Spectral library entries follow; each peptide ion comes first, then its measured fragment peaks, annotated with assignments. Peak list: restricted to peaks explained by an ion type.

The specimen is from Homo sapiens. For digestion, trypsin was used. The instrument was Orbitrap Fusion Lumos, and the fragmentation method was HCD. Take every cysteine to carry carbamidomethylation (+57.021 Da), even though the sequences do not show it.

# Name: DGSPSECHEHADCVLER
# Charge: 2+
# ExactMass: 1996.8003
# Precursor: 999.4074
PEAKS
(676.3452 1000) [y_5],
(862.4092 636) [y_7],
(1128.5112 611) [y_9],
(175.1190 558) [y_1],
(869.8670 433) [y_14++],
(1265.5703 353) [y_10],
(791.3710 309) [y_6],
(942.3937 271) [y_16++ 13C],
(941.8923 188) [y_16++],
(990.9044 180) [parent-H2O++ 13C],
(417.2455 179) [y_3],
(713.3050 171) [y_11++],
(1425.5978 158) [y_11],
(633.2877 138) [y_10++],
(427.1393 120) [internal ECH],
(304.1616 119) [y_2],
(990.4016 118) [parent-H2O++],
(1110.5015 117) [y_9-H2O],
(474.1658 116) [internal PSEC],
(982.4474 113) [y_8-NH3],
(298.0964 113) [internal CH],
(740.2644 112) [internal PSECHE],
(1322.4722 110) [b_12],
(861.3640 108) [y_14-H2O++ 13C],
(314.1347 107) [internal PSE],
(933.3870 103) [y_16-NH3++],
(296.1237 101) [internal PSE-H2O],
(1136.4102 99) [b_10],
(267.1094 98) [internal HE],
(110.0714 96) [H immonium],
(185.0922 95) [internal SP],
(446.1716 93) [internal ADCV],
(260.0878 90) [b_3],
(1641.6758 90) [y_13],
(400.2173 79) [y_3-NH3],
(167.0814 73) [internal SP-H2O],
(157.0972 73) [internal SP-CO],
(1207.4441 72) [b_11],
(860.8638 71) [y_14-H2O++],
(932.8891 67) [y_16-H2O++],
(516.3139 63) [y_4],
(659.3198 62) [y_5-NH3],
(821.3414 60) [y_13++],
(611.2249 58) [internal PSECH],
(777.8235 57) [y_12++]
$$$$
Assignment confidence: very strong

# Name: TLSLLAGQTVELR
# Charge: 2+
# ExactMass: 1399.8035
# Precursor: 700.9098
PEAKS
(873.4794 1000) [y_8],
(802.4424 830) [y_7],
(986.5637 534) [y_9],
(187.1442 378) [a_2],
(1186.6797 339) [y_11],
(284.1606 293) [b_3-H2O],
(215.1391 264) [b_2],
(397.2446 235) [b_4-H2O],
(302.1711 179) [b_3],
(288.2030 140) [y_2],
(175.1190 137) [y_1],
(1099.6476 124) [y_10],
(201.1235 109) [internal LS],
(617.3619 107) [y_5],
(745.4211 99) [y_6],
(415.2554 83) [b_4],
(173.1285 73) [internal LS-CO],
(314.2075 71) [internal LSL],
(417.2454 58) [y_3],
(516.3135 54) [y_4],
(510.3286 51) [b_5-H2O],
(296.1966 49) [internal LSL-H2O],
(856.4584 44) [y_8-NH3],
(387.2604 34) [a_4],
(500.3443 32) [a_5],
(785.4211 32) [y_7-NH3],
(581.3665 31) [b_6-H2O],
(528.3403 28) [b_5],
(197.1283 25) [b_2-H2O]
$$$$
Assignment confidence: very strong